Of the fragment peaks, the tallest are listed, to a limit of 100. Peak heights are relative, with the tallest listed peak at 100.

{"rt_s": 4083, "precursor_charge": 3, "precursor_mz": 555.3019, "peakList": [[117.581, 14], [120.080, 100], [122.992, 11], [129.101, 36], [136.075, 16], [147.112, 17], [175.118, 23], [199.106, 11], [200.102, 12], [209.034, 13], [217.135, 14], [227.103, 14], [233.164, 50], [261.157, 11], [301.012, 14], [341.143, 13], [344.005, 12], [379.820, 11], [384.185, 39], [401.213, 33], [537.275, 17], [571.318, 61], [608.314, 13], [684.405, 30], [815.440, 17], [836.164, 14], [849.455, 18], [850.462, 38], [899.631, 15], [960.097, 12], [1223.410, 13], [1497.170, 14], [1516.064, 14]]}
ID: LASHQLAQMLGIPER
How sure: strong, 90%
Other possibilities: -
Calculated mass: 1662.8876 Da; Bonds covered: 6 of 14; Protein's organism: Nitrospira moscoviensis; Residues the ladder does not order: L1-Q5, L6-Q8, G11-I12, P13-E14
Peak identities: y5 (571.318), y3-NH3 (384.185), y3 (401.213), y6 (684.405), y1 (175.118), b8 (849.455), y7 (815.440), b5 (537.275)

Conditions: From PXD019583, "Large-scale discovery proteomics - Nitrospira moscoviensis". Sample: Nitrospira moscoviensis. Sample details: run type: fraction series; strain: M-1; genome: NZ_CP011801.1; material: cells; medium: NOB mineral salts medium with nitrite; setting: membrane bioreactor, steady state; extract: soluble protein fraction, high pH reversed-phase fractionated; fraction: high pH fraction 7. Proteolytic enzyme: trypsin. Spectra were acquired on Q Exactive.